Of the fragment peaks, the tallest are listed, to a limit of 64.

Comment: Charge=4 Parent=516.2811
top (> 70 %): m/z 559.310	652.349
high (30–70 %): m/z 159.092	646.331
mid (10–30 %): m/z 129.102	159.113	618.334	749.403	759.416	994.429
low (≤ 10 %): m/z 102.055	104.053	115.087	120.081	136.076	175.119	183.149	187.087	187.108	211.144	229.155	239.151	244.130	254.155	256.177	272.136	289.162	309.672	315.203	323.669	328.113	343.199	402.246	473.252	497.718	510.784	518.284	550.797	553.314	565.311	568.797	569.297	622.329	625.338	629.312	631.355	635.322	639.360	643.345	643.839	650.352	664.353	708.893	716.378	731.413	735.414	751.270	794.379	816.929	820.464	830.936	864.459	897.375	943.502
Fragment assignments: y1 175.119 | y2 289.162 | y3 402.246 | y4 565.311 | y5 622.329 | y6 735.414 | y7 864.459 | y8 2+ 510.784 | y9 2+ 559.310 | y10 2+ 652.349 | y11 2+ 708.893 | b2 256.177 | b5 646.331 | b5 2+ 323.669 | b6 759.416 | b7 2+ 473.252 | b10 2+ 664.353 | b12 2+ 749.403 | b13 2+ 830.936 | y2-NH3 272.136 | y9-NH3 2+ 550.797 | y10-H2O 2+ 643.345 | y10-NH3 2+ 643.839 | b2-NH3 239.151 | b2-NH3 2+ 120.081 | a5 618.334 | int(PRELG) 553.314 | int(PRELGY) 716.378 | E immonium 102.055 | Y immonium 136.076 | W immonium 159.092
Best match: VRFNEIWPRELGYINR
Estimated confidence: 99%
Theoretical neutral mass: 2061.0908 Da | Precursor error: +2.2 ppm | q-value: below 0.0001 | Species: Akkermansia muciniphila | Neutral mass: 2061.095 Da | Residues the ladder does not order: V1-R2, F3-E5
Probably mixed in: SVGVPIPCFCYHPK (3+), giving b2 187.108 | b3 244.130 | b4 343.199 | y7 897.375 | y8 994.429

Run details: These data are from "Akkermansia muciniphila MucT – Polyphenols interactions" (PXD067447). Taxonomy: Akkermansia muciniphila ATCC BAA-835. Conditions of this sample: strain: MucT (ATCC BAA-835); material: cells; medium: basal medium; treatment: vehicle control; time: 21 h. For digestion, trypsin was used. Acquisition: HCD on Orbitrap Exploris 480.